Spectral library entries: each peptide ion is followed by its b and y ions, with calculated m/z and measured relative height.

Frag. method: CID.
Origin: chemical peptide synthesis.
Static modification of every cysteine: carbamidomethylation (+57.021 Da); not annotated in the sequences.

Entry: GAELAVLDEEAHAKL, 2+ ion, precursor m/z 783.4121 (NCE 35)
258.108 39 b3
260.197 53 y2
331.234 80 y3
371.193 72 b4
399.211 9 y7^2
442.230 233 b5
456.725 6 y8^2
468.293 146 y4
513.267 85 y9^2
539.330 147 y5
541.298 329 b6
562.801 24 y10^2
598.320 66 y11^2
618.299 14 b12^2
654.382 337 b7
654.862 337 y12^2
668.373 125 y6
717.865 70 b14^2
719.383 101 y13^2
754.901 4 y14^2
769.409 57 b8
797.415 206 y7
898.452 64 b9
912.442 719 y8
1025.526 999 y9
1027.494 118 b10
1098.531 93 b11
1124.595 556 y10
1195.632 311 y11
1235.590 191 b12
1306.627 267 b13
1308.716 42 y12
1434.722 2 b14
1437.758 3 y13

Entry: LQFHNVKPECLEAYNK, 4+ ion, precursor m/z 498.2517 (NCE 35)
147.113 12 y1
212.613 5 y3^2
242.150 128 b2
248.132 39 y4^2
261.156 162 y2
263.642 18 b4^2
312.653 24 y5^2
322.184 3 b8^3
365.198 8 b9^3
369.195 36 y6^2
370.198 41 b6^2
389.218 24 b3
417.873 8 y10^3
418.541 366 b10^3
424.219 233 y3
434.245 18 b7^2
449.210 25 y7^2
450.896 21 y11^3
488.910 30 y12^3
495.256 6 y4
513.732 6 y8^2
522.929 97 b13^3
526.277 28 b4
534.596 33 y13^3
547.293 82 b9^2
562.258 41 y9^2
577.284 4 b14^3
615.298 57 b15^3
624.299 628 y5
626.305 353 y15^3
626.306 353 y10^2
627.308 999 b10^2
640.320 35 b5
675.840 37 y11^2
683.850 537 b11^2
732.861 82 y12^2
737.383 72 y6
739.389 96 b6
748.372 225 b12^2
783.890 80 b13^2
865.422 20 b14^2
867.484 12 b7
897.413 5 y7
964.536 1 b8
1093.579 1 b9
1123.509 2 y9

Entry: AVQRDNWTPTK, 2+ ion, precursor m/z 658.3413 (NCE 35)
248.160 40 y2
299.171 5 b3
316.674 1 y5^2
345.213 468 y3
431.209 14 y7^2
446.261 117 y4
455.272 34 b4
486.238 10 b8^2
534.765 10 b9^2
570.299 236 b5
573.289 104 y9^2
585.289 61 b10^2
622.823 55 y10^2
632.340 118 y5
684.342 58 b6
746.383 217 y6
861.410 29 y7
870.422 236 b7
971.469 999 b8
1017.511 22 y8
1068.522 15 b9
1145.570 30 y9
1169.570 109 b10

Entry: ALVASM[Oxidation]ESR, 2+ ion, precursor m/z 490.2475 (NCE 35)
175.119 40 y1
185.128 285 b2
262.151 75 y2
284.197 302 b3
313.134 17 y5^2
348.653 39 y6^2
355.234 178 b4
391.194 82 y3
398.187 999 y7^2
442.266 53 b5
454.729 114 y8^2
538.229 94 y4
589.301 45 b6
625.261 499 y5
696.298 927 y6
718.344 62 b7
795.367 534 y7
805.376 57 b8
908.451 1 y8

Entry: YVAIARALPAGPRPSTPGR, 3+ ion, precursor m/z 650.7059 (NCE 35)
232.140 15 y2
259.140 16 y5^2
263.139 96 b2
307.666 28 y6^2
329.193 51 y3
334.176 117 b3
373.221 30 b7^2
430.241 43 y4
434.243 77 y8^2
447.260 28 b4
462.754 71 y9^2
478.290 58 b9^2
498.273 25 y10^2
517.273 83 y5
518.297 62 b5
542.319 103 b11^2
546.799 144 y11^2
590.846 87 b12^2
603.341 176 y12^2
614.326 611 y6
638.860 999 y13^2
668.896 137 b13^2
674.398 97 b6
717.422 60 b14^2
745.436 150 b7
760.938 106 b15^2
770.427 65 y7
811.462 290 b16^2
844.489 231 y17^2
858.520 227 b8
859.989 81 b17^2
867.480 103 y8
888.499 639 b18^2
894.024 43 y18^2
924.501 25 y9
955.572 12 b9
995.538 15 y10
1026.609 61 b10
1083.631 82 b11
1092.591 7 y11
1180.684 3 b12
1205.675 2 y12
1276.712 2 y13
1433.838 2 b14

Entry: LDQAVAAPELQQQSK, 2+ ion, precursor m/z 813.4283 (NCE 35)
229.118 3 b2
234.145 1 y2
357.177 18 b3
362.203 14 y3
428.214 41 b4
479.254 1 y8^2
490.262 26 y4
527.282 110 b5
598.320 154 b6
599.825 17 y11^2
618.321 43 y5
635.344 3 y12^2
669.357 399 b7
699.373 48 y13^2
731.405 23 y6
756.886 6 y14^2
766.409 8 b8
860.447 8 y7
895.452 15 b9
957.500 999 y8
1008.536 32 b10
1028.537 422 y9
1099.574 533 y10
1136.595 35 b11
1198.643 91 y11
1264.653 12 b12
1269.680 23 y12
1392.712 28 b13
1397.738 2 y13
1479.744 19 b14

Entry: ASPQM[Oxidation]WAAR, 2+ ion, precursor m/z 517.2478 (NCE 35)
159.076 3 b2
175.119 10 y1
246.156 14 y2
252.140 1 y4^2
256.129 1 b3
317.193 11 y3
384.188 6 b4
438.213 999 y7^2
481.729 27 y8^2
503.272 15 y4
531.223 6 b5
650.308 22 y5
717.302 6 b6
778.366 7 y6
788.340 17 b7
859.377 10 b8
875.419 32 y7
962.451 1 y8

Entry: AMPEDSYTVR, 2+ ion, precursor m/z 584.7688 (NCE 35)
175.119 10 y1
203.085 11 b2
274.187 2 y2
300.138 1 b3
313.169 1 y5^2
375.235 5 y3
429.180 2 b4
435.204 1 y7^2
483.730 999 y8^2
538.298 8 y4
544.207 4 b5
549.250 6 y9^2
625.330 5 y5
631.239 10 b6
740.357 6 y6
794.303 5 b7
869.400 4 y7
895.350 1 b8
966.453 93 y8
994.419 4 b9

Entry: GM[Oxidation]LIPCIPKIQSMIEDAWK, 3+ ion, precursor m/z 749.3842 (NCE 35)
260.132 14 y4^2
318.148 927 b3
333.192 16 y2
381.195 8 y6^2
404.229 131 y3
431.232 871 b4
446.715 32 y7^2
490.231 39 y8^2
513.777 18 b9^2
519.256 59 y4
528.285 34 b5
554.261 32 y9^2
570.319 60 b10^2
634.349 121 b11^2
648.299 90 y5
677.865 154 b12^2
688.316 62 b6
723.376 519 y12^2
761.383 70 y6
779.919 31 y13^2
799.927 33 b14^2
801.400 143 b7
859.934 79 y14^2
864.448 44 b15^2
892.423 48 y7
898.453 22 b8
957.480 45 b17^2
965.002 999 y16^2
979.455 171 y8
1026.547 26 b9
1050.520 76 b18^2
1095.062 7 y18^2
1107.514 48 y9
1139.632 25 b10
1220.598 27 y10
1267.690 8 b11
1354.722 3 b12
1445.746 18 y12
1485.763 3 b13
1558.830 4 y13
1718.860 1 y14

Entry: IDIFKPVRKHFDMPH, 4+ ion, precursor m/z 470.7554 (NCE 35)
156.077 73 y1
229.118 91 b2
250.102 2 y4^2
253.130 25 y2
309.186 1 b5^2
323.636 43 y5^2
323.868 43 b8^3
342.202 22 b3
356.512 15 y8^3
384.170 51 y3
389.534 15 y9^3
392.166 47 y6^2
407.247 22 b7^2
412.252 13 b10^3
421.885 90 y10^3
456.213 84 y7^2
461.275 15 b11^3
464.584 62 y11^3
489.271 11 b4
499.197 69 y4
499.617 69 b12^3
513.607 382 y12^3
534.264 16 y8^2
543.297 26 b13^3
549.345 30 b9^2
551.301 999 y13^3
575.648 40 b14^3
583.798 202 y9^2
589.643 790 y14^3
617.875 31 b10^2
632.324 419 y10^2
646.265 20 y5
691.409 4 b11^2
696.372 73 y11^2
714.419 7 b6
748.922 39 b12^2
769.906 47 y12^2
783.324 11 y6
813.487 3 b7
814.443 9 b13^2
826.448 2 y13^2
911.419 3 y7